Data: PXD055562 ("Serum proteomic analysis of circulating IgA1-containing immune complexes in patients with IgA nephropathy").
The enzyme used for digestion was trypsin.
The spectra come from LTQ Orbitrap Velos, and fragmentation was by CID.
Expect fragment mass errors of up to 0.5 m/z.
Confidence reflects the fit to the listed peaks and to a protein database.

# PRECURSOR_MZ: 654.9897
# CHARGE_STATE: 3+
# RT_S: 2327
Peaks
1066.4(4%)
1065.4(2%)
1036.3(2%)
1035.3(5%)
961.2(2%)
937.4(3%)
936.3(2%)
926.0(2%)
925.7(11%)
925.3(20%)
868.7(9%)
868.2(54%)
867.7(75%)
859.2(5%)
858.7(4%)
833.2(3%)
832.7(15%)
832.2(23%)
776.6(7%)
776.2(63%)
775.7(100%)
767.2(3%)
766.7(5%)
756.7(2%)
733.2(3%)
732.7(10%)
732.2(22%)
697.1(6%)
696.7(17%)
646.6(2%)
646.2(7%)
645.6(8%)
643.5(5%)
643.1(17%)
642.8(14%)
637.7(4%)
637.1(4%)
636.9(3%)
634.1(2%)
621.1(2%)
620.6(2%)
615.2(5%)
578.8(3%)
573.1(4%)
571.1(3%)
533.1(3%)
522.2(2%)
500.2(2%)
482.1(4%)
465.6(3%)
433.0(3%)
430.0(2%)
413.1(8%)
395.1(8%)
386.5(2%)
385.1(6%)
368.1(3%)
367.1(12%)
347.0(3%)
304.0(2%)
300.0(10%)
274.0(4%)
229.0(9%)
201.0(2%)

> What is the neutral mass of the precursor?
1961.947 Da, calculated as (m/z − 1.00728) × 3.

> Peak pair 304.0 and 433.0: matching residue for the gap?
The two peaks differ by 129.0; this matches glutamate (E), residue mass 129.0.

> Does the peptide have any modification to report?
No, nothing to report.

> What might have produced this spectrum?
- LDALSAYWIASHTTEER [0.99]

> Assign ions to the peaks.
775.7 -> y13 2+; 867.7 -> y15 2+; 832.2 -> y14 2+; 732.2 -> y12 2+; 925.3 -> y16 2+; 696.7 -> y11 2+; 300.0 -> b3; 229.0 -> b2; 395.1 -> b4-H2O; 413.1 -> b4; 859.2 -> y7; 615.2 -> y10 2+; 482.1 -> b5-H2O; 465.6 -> y8 2+; 571.1 -> b6; 433.0 -> y3; 304.0 -> y2; 500.2 -> b5

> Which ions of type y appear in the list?
y2, y3, y7, y8, y10, y11, y12, y13, y14, y15 and y16.

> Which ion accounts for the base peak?
Ion y13 2+ is the peak at m/z 775.7: the last 13 residues (SAYWIASHTTEER), charge 2+.